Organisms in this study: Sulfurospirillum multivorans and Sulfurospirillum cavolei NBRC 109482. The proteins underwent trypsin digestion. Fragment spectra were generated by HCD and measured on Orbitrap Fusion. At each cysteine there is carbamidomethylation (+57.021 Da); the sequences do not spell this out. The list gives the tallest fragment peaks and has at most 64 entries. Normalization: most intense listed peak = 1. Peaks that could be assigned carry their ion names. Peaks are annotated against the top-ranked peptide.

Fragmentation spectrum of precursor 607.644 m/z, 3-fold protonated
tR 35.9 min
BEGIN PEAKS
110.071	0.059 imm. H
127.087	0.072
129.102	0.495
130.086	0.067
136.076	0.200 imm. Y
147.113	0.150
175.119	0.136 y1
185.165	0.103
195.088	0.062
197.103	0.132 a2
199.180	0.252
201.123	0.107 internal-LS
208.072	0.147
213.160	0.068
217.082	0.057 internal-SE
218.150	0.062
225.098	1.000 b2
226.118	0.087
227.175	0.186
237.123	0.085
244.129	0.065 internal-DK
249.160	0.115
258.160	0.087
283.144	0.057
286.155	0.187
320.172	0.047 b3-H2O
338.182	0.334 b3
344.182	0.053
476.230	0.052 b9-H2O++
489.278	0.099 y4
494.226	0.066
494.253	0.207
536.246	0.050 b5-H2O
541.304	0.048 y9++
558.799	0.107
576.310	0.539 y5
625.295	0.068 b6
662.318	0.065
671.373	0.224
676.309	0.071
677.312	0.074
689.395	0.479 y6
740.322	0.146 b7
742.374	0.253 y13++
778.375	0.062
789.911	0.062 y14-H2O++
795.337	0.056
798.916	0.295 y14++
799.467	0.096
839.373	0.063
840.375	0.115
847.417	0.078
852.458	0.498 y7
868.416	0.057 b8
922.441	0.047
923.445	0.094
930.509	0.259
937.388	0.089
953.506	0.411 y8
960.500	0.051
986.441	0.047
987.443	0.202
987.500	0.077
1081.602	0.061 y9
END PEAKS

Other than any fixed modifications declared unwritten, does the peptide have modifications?
No, none.

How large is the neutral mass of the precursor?
With 1.00728 as the proton mass, (m/z − 1.00728) × 3 = 1819.910 Da.

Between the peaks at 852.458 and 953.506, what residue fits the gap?
Peak-to-peak difference 101.048; matches threonine (T), residue mass 101.048.

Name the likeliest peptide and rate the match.
SHLSEADKTYLSNSIR (99%)

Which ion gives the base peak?
m/z: 225.098 | Ion: b2 | Description: the first 2 residues (SH), charge 1+

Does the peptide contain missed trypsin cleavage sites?
missed=1; after K8.

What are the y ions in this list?
y1, y4, y5, y6, y7, y8, y9, y13 and y14.